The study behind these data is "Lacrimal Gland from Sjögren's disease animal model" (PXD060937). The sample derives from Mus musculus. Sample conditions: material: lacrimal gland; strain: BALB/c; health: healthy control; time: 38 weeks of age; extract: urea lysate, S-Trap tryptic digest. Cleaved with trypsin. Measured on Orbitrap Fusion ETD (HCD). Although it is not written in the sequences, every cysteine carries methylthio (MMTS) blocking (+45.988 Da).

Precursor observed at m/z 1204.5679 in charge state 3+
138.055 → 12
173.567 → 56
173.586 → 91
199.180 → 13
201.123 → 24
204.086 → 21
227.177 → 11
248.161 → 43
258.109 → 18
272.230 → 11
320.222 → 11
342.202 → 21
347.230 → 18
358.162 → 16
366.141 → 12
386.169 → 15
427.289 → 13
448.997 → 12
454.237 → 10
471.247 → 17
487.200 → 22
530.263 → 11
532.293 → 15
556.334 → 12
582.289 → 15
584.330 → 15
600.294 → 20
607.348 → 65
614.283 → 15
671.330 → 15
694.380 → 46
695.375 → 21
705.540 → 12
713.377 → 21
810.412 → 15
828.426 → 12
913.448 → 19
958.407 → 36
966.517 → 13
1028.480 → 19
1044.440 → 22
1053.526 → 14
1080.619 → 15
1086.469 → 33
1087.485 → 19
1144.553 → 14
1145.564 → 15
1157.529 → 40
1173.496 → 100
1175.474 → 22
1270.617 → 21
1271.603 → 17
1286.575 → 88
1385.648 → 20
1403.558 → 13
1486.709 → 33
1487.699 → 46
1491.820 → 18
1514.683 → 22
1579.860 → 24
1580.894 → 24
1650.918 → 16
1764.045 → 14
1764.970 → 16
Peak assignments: 199.18 -> a2, 201.12 -> internal-TV, 227.18 -> b2, 248.16 -> y2, 258.11 -> internal-QE, 342.20 -> b3, 347.23 -> y3, 358.16 -> internal-DLE, 386.17 -> internal-QQE, 471.25 -> internal-IDLE, 556.33 -> a5, 584.33 -> b5, 607.35 -> y5, 694.38 -> y6, 695.38 -> b6-H2O, 713.38 -> b6, 913.45 -> b8, 958.41 -> y8, 1028.48 -> b9, 1086.47 -> y9, 1157.53 -> b10, 1173.50 -> y10, 1270.62 -> b11, 1286.58 -> y11, 1385.65 -> y12, 1486.71 -> y13, 1514.68 -> b13
Match: IIDLEEAEDEIEDIQQEITVLSQCDSPYVTK, probability 0.98
Modified residues: only the fixed ones
Theoretical neutral mass: 3610.6794 Da
Matched intensity: 53%
Cleavages seen: 19 of 30
Protein: Serine/threonine-protein kinase 24 (Stk24, Q99KH8)
Species: Mus musculus
Order taken from the database: L4-E5, A7-E8, E12-D13, I14-I18, C24-D25, P27-Y28, T30-K31